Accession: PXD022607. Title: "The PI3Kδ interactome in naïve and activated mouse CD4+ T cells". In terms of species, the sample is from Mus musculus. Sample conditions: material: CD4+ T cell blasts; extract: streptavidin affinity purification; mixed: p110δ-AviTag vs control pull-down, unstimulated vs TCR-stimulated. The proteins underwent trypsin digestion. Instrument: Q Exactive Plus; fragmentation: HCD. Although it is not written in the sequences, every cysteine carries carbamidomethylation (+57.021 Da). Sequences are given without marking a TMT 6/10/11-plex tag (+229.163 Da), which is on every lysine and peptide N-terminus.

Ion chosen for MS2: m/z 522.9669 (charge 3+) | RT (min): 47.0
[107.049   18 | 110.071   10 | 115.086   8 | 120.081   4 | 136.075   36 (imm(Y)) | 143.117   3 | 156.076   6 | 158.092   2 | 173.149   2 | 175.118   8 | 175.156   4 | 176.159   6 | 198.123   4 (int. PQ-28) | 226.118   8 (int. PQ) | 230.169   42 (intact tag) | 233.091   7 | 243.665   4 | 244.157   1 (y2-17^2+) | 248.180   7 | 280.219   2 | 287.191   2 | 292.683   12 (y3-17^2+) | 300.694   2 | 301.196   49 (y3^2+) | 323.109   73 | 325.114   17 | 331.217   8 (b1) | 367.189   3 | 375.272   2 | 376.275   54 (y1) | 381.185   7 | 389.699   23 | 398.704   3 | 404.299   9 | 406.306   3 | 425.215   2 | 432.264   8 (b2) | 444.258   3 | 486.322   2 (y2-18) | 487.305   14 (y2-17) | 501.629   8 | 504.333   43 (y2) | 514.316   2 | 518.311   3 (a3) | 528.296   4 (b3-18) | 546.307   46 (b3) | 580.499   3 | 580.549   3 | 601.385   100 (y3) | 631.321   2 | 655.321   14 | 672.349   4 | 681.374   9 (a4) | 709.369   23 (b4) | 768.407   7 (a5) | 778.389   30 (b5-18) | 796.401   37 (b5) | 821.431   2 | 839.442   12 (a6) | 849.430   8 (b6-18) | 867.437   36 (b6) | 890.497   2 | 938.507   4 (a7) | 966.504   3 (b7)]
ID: TTNYSAVPQK - high
Mods: only the fixed ones
Monoisotopic mass: 1565.8819 Da
Mass error: -1.9 ppm
Matched intensity: 68%
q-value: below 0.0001
Measured neutral mass: 1565.879 Da
Order taken from the database: none